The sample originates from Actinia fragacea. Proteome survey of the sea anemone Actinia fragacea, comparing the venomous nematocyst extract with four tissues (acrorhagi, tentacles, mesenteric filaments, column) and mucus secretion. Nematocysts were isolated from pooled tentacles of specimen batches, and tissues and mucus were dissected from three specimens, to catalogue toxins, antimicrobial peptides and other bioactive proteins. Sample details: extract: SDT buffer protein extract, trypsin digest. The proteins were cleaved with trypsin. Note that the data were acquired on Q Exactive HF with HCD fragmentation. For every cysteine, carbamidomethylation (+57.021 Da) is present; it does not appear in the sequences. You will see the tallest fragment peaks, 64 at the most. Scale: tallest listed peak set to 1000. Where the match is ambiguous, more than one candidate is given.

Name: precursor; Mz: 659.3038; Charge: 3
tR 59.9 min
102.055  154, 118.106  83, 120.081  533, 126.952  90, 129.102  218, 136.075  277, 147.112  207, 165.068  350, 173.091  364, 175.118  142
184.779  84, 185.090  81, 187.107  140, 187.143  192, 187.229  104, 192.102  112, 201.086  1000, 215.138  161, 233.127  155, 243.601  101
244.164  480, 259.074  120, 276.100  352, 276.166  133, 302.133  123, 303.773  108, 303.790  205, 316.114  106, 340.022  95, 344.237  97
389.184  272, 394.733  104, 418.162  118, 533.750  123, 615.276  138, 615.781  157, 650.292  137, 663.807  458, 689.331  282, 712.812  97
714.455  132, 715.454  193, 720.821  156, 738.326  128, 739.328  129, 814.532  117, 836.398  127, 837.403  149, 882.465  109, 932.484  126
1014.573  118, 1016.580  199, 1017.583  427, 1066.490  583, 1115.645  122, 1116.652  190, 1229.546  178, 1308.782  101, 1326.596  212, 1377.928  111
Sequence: M(ox)QIFNPYTEFHEFTR
Reliability: near certain
Mods: oxidation on M1; Formula: C91H126N22O26S; Calculated monoisotopic mass: 1974.8934 Da; Precursor mass error: -2.0 ppm; Intensity explained: 39%; Backbone bonds with an ion: 11 of 14; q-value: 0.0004; Order taken from the database: M1-Q2, T8-E9, E12-F13
What each peak is: {"y1": 175.118, "y2": 276.166, "y5": 689.331, "y6": 836.398, "y8": 1066.490, "y8++": 533.750, "y9": 1229.546, "y9++": 615.276, "y10": 1326.596, "y10++": 663.807, "y11++": 720.821, "b2": 276.100, "b3": 389.184, "b5": 650.292, "b11++": 712.812, "b2-NH3": 259.074, "E immonium": 102.055, "F immonium": 120.081, "Y immonium": 136.075, "y9++ iso1": 615.781}